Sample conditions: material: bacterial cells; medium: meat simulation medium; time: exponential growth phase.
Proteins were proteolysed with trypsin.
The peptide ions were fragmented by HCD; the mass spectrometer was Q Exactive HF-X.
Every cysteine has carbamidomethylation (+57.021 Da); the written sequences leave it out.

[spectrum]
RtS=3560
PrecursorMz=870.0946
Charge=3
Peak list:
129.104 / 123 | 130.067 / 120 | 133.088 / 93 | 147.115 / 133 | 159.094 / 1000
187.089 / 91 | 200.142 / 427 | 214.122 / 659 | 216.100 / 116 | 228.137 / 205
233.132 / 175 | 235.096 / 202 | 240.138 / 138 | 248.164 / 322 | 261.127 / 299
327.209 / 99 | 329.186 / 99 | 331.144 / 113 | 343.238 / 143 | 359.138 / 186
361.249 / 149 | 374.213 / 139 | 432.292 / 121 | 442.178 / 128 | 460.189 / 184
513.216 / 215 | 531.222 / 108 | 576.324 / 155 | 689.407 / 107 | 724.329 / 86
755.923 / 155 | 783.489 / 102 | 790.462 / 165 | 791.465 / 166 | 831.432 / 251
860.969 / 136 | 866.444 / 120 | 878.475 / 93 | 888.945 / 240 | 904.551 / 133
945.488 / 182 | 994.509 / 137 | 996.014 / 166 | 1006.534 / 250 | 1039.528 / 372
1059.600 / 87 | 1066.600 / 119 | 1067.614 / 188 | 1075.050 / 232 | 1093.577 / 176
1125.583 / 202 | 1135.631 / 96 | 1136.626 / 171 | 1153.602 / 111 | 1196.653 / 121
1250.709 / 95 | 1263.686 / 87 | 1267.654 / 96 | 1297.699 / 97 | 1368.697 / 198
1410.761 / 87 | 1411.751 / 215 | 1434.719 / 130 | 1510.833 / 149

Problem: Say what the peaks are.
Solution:
* 147.115 = y1 +K
* 248.164 = y2 +T
* 361.249 = y3 +I
* 432.292 = y4 +A
* 783.489 = y7 +HTL
* 1059.600 = y9 +FE
* 1434.719 = y12 +SCQ
* 831.432 = y15++ +GGL
* 888.945 = y16++ +D
* 945.488 = y17++ +I
* 996.014 = y18++ +T
* 1039.528 = y19++ +S
* 1075.050 = y20++ +A
* 1125.583 = y21++ +T
* 359.138 = b3 +N(deam)GW
* 460.189 = b4 +T
* 531.222 = b5 +A
* 129.104 = y1-H2O
* 343.238 = y3-H2O
* 442.178 = b4-H2O
* 513.216 = b5-H2O
* 331.144 = a3
* 228.137 = int GGL
* 159.094 = immonium W

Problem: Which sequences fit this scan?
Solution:
- N(deam)GWTASTIDGGLSCQFEHTLAITK | 0.98

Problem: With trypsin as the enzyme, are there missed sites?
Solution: No missed sites.

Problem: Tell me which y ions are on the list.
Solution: y1, y2, y3, y4, y7, y9, y12, y15, y16, y17, y18, y19, y20 and y21.